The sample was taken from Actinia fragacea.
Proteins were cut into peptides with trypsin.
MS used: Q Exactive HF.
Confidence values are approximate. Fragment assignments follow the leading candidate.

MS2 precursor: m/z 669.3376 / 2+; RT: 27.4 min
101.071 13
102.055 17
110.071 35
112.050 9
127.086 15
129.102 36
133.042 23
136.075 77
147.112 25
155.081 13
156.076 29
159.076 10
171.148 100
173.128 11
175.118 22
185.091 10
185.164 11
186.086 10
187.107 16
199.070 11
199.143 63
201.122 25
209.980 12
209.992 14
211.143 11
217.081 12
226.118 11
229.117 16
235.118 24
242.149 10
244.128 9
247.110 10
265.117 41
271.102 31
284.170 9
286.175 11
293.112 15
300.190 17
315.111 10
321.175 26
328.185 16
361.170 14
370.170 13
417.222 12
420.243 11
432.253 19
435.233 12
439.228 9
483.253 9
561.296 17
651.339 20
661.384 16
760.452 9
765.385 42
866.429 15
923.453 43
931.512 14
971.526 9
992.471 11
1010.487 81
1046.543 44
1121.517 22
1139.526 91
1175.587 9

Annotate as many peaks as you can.
175.118 [y1 +R], 432.253 [y4 +GTV], 561.296 [y5 +E], 765.385 [y7 +GF], 866.429 [y8 +T], 923.453 [y9 +G], 1010.487 [y10 +S], 1139.526 [y11 +E], 199.143 [b2 +VV], 328.185 [b3 +E], 992.471 [y10-H2O], 1121.517 [y11-H2O], 171.148 [a2], 300.190 [a3], 102.055 [imm E]

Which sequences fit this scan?
VVESGTGFEGTVR, probability 99%

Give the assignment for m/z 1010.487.
You are looking at y10 at m/z 1010.487, which corresponds to the last 10 residues (SGTGFEGTVR), charge 1+.

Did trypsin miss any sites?
No.

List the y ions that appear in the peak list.
y1, y4, y5, y7, y8, y9, y10 and y11.